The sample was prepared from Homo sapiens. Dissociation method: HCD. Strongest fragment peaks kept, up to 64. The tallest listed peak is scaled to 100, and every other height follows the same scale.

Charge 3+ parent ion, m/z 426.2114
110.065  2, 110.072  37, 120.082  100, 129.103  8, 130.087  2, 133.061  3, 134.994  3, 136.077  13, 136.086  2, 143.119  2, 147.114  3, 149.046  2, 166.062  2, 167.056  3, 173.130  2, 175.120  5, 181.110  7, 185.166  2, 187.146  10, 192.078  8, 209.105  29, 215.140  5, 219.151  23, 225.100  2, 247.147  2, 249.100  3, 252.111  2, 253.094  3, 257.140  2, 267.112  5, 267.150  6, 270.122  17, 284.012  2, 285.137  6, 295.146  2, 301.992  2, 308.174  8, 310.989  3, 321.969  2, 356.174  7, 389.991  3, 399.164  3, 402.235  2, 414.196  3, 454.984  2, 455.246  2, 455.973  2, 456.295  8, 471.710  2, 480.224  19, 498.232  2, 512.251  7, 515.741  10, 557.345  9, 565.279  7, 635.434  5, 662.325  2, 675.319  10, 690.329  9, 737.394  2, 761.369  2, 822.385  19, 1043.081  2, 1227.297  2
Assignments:
- 110.072: imm H
- 120.082: imm F
- 133.061: y1
- 136.077: imm Y
- 181.110: internal AH-28
- 209.105: internal AH
- 219.151: a2
- 247.147: b2
- 249.100: internal EH-18
- 252.111: y2-18
- 253.094: y2-17
- 257.140: internal HF-28
- 267.112: internal EH
- 270.122: y2
- 285.137: internal HF
- 308.174: internal VAH
- 356.174: internal AHF
- 399.164: y3
- 455.246: b4
- 471.710: y7-17^2
- 480.224: y7^2
- 512.251: y4
- 515.741: y8^2
- 565.279: y9^2
- 675.319: y5
- 822.385: y6
Proposed peptide: FVAHFYLEHN
How sure: 0.99
Alternative assignments: none
Monoisotopic mass: 1275.6037 Da; Explained intensity: 72%; Backbone bonds with an ion: 9 of 9